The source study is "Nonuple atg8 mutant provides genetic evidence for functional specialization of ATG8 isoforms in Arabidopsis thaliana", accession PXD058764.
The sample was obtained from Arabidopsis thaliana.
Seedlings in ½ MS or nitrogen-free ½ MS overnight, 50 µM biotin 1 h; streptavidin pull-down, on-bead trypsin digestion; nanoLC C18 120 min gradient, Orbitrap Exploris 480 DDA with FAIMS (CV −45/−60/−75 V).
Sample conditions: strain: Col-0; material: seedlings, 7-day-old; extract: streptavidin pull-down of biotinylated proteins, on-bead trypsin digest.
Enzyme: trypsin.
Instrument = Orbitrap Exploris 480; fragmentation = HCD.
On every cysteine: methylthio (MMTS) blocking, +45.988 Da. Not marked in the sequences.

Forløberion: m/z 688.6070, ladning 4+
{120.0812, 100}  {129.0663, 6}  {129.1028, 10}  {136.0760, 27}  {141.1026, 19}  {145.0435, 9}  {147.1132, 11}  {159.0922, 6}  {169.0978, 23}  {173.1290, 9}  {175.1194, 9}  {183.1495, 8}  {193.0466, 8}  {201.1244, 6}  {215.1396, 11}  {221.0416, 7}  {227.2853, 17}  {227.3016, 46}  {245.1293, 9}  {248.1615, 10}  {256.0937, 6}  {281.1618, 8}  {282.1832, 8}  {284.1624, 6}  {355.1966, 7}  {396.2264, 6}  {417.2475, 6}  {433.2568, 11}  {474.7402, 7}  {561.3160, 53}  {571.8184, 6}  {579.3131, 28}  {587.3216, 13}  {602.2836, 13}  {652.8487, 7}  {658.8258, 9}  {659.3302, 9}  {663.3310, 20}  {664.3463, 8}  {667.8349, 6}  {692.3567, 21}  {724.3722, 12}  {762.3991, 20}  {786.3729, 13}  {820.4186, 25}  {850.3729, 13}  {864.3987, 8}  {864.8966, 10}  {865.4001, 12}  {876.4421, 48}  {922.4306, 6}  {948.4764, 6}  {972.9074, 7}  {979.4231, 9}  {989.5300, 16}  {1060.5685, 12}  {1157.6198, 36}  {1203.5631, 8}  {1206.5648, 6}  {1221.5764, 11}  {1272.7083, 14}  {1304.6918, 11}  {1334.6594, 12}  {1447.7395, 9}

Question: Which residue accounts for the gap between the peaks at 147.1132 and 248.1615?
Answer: gap=101.0483; residue=threonine (T); residue mass=101.0477

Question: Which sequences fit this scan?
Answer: RLYQMQQN(deam)GTLLFPAINVNDSVTK
Certainty: 95%

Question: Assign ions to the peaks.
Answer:
120.0812 → immonium F
129.1028 → y1-H2O+
136.0760 → immonium Y
141.1026 → int PA-CO
147.1132 → y1+
169.0978 → int PA
173.1290 → int VT-CO
201.1244 → int VT
215.1396 → int TL
245.1293 → int FP
248.1615 → y2+
281.1618 → b4++
282.1832 → int PAI
396.2264 → int PAIN
433.2568 → b3+
474.7402 → b7++
561.3160 → b4+
579.3131 → y11++
602.2836 → b10-H2O++
652.8487 → y12++
658.8258 → b11-H2O++
659.3302 → b11-H2O++ iso1
663.3310 → y6+
667.8349 → b11++
692.3567 → b5+
724.3722 → b12++
762.3991 → y7+
820.4186 → b6+
876.4421 → y8+
948.4764 → b7+
989.5300 → y9+
1060.5685 → y10+
1157.6198 → y11+
1203.5631 → b10-H2O+
1221.5764 → b10+
1304.6918 → y12+
1334.6594 → b11+
1447.7395 → b12+

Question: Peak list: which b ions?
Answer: b3, b4, b5, b6, b7, b10, b11 and b12.

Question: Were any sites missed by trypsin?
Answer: 1 in total, after R1.

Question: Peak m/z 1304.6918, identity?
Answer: Assignment for m/z 1304.6918: y12+, i.e. the last 12 residues (FPAINVNDSVTK), charge 1+.

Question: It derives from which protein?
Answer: Adenosylhomocysteinase 1 (SAHH1, O23255), residues 212 to 235 (other genes whose proteins hold it: 2).